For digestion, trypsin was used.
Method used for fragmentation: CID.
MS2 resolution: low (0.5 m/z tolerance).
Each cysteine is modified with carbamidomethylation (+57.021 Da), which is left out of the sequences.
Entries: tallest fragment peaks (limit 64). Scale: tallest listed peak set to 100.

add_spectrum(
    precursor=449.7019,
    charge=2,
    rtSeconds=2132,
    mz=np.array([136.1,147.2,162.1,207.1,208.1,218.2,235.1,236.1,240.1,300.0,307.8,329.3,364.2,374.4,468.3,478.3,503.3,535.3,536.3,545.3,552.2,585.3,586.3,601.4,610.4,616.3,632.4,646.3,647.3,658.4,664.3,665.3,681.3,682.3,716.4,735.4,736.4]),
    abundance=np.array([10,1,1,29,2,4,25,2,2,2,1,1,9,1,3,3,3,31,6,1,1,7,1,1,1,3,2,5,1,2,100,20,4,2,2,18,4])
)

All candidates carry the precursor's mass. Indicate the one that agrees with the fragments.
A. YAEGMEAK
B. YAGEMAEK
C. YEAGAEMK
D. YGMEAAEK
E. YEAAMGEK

Best fit: A
Compare the matched b and y ions: 10 for A, 6 for B, 5 for C, 3 for D and 4 for E.

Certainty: 99%
Ion assignments: 147.2: y1, 218.2: y2, 478.3: y4, 535.3: y5, 664.3: y6, 735.4: y7, 235.1: b2, 364.2: b3, 552.2: b5, 681.3: b6, 646.3: y6-H2O, 207.1: a2, 536.3: y5 M+1, 665.3: y6 M+1, 682.3: b6 M+1, 736.4: y7 M+1